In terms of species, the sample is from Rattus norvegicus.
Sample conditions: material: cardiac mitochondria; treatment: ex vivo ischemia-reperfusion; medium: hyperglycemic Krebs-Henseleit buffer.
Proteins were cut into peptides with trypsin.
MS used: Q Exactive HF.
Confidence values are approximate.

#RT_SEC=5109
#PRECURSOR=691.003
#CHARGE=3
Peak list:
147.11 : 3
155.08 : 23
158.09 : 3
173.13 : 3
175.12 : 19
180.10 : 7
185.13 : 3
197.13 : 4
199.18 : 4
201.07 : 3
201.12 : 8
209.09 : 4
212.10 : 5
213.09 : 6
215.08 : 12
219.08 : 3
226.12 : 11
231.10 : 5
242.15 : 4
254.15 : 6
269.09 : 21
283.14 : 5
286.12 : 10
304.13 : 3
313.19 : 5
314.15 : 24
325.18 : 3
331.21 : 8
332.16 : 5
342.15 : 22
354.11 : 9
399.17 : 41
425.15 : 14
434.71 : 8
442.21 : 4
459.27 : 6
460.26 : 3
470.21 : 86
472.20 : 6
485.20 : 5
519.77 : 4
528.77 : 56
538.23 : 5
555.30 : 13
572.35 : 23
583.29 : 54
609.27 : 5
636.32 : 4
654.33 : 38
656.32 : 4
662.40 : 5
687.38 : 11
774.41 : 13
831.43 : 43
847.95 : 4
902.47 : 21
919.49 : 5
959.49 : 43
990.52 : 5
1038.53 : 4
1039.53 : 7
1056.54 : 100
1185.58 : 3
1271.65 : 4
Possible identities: {"C[Nethylmaleimide]IGAIAMTEPGAGSDLQGVR": "secure, 99%"}
Cleavages seen: 16 of 19
Fragment ions: 155.08 [internal PG] | 158.09 [y1-NH3] | 175.12 [y1] | 185.13 [internal AI] | 201.07 [a1] | 213.09 [internal TE-H2O] | 226.12 [internal PGA] | 231.10 [internal TE] | 242.15 [internal LQ] | 283.14 [internal PGAG] | 286.12 [internal AMT-H2O] | 304.13 [internal AMT] | 313.19 [internal GAIA] | 314.15 [a2] | 331.21 [y3] | 342.15 [b2] | 399.17 [b3] | 442.21 [a4] | 459.27 [y4] | 470.21 [b4] | 485.20 [internal PGAGSD] | 519.77 [y11-H2O²⁺] | 528.77 [y11²⁺] | 555.30 [a5] | 572.35 [y5] | 583.29 [b5] | 636.32 [b6-H2O] | 654.33 [b6] | 687.38 [y6] | 774.41 [y7] | 831.43 [y8] | 902.47 [y9] | 959.49 [y10] | 1038.53 [y11-H2O] | 1056.54 [y11] | 1185.58 [y12]